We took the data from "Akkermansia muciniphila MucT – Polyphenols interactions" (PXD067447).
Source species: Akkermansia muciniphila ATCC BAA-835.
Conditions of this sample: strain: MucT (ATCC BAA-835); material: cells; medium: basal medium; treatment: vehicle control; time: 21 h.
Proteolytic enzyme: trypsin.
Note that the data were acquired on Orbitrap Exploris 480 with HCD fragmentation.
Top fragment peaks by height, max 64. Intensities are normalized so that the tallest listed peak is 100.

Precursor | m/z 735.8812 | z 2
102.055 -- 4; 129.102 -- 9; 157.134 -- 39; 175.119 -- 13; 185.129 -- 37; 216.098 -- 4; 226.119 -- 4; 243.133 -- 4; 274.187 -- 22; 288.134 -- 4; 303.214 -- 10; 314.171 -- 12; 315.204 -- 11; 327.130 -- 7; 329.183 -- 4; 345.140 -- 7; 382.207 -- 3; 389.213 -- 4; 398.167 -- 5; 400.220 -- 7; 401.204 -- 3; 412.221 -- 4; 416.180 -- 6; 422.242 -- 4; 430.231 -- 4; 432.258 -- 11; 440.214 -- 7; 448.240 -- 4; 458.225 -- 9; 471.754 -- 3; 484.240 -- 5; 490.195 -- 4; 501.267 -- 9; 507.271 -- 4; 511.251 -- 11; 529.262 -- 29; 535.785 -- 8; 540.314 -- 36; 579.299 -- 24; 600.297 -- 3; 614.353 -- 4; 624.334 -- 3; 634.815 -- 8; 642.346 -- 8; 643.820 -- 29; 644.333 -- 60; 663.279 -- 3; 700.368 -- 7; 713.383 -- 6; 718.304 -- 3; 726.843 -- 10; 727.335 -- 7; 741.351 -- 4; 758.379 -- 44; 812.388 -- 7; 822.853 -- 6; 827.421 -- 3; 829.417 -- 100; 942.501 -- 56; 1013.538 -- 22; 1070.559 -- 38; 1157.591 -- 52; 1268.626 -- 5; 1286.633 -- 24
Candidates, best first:
  ALESGAIANPDEKR	99%
Elemental formula: C61H103N19O23
Monoisotopic mass: 1469.7474 Da
Precursor error: +0.3 ppm
Bonds covered: 12 of 13
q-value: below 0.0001
Protein match: Glucose-6-phosphate isomerase (pgi, B2UNS2)
Location: 49-62
Neutral mass: 1469.748 Da
Peak annotations:
102.055 -- 4 "immonium E"; 129.102 -- 9 "?"; 157.134 -- 39 "a2"; 175.119 -- 13 "y1"; 185.129 -- 37 "b2"; 216.098 -- 4 "SGA internal"; 226.119 -- 4 "?"; 243.133 -- 4 "LE internal"; 274.187 -- 22 "?"; 288.134 -- 4 "?"; 303.214 -- 10 "y2"; 314.171 -- 12 "b3"; 315.204 -- 11 "?"; 327.130 -- 7 "NPD internal"; 329.183 -- 4 "SGAI internal"; 345.140 -- 7 "ESGA internal"; 382.207 -- 3 "?"; 389.213 -- 4 "?"; 398.167 -- 5 "ANPD internal"; 400.220 -- 7 "?"; 401.204 -- 3 "b4"; 412.221 -- 4 "?"; 416.180 -- 6 "?"; 422.242 -- 4 "?"; 430.231 -- 4 "a5"; 432.258 -- 11 "y3"; 440.214 -- 7 "b5-H2O"; 448.240 -- 4 "?"; 458.225 -- 9 "b5"; 471.754 -- 3 "y8 2+"; 484.240 -- 5 "?"; 490.195 -- 4 "?"; 501.267 -- 9 "a6"; 507.271 -- 4 "y9 2+"; 511.251 -- 11 "b6-H2O"; 529.262 -- 29 "b6"; 535.785 -- 8 "y10 2+"; 540.314 -- 36 "?"; 579.299 -- 24 "y11 2+"; 600.297 -- 3 "?"; 614.353 -- 4 "a7"; 624.334 -- 3 "b7-H2O"; 634.815 -- 8 "y12-H2O 2+"; 642.346 -- 8 "b7"; 643.820 -- 29 "y12 2+"; 644.333 -- 60 "y5"; 663.279 -- 3 "?"; 700.368 -- 7 "y13 2+"; 713.383 -- 6 "b8"; 718.304 -- 3 "?"; 726.843 -- 10 "?"; 727.335 -- 7 "?"; 741.351 -- 4 "y6-NH3"; 758.379 -- 44 "y6"; 812.388 -- 7 "y7-NH3"; 822.853 -- 6 "?"; 827.421 -- 3 "b9"; 829.417 -- 100 "y7"; 942.501 -- 56 "y8"; 1013.538 -- 22 "y9"; 1070.559 -- 38 "y10"; 1157.591 -- 52 "y11"; 1268.626 -- 5 "y12-H2O"; 1286.633 -- 24 "y12"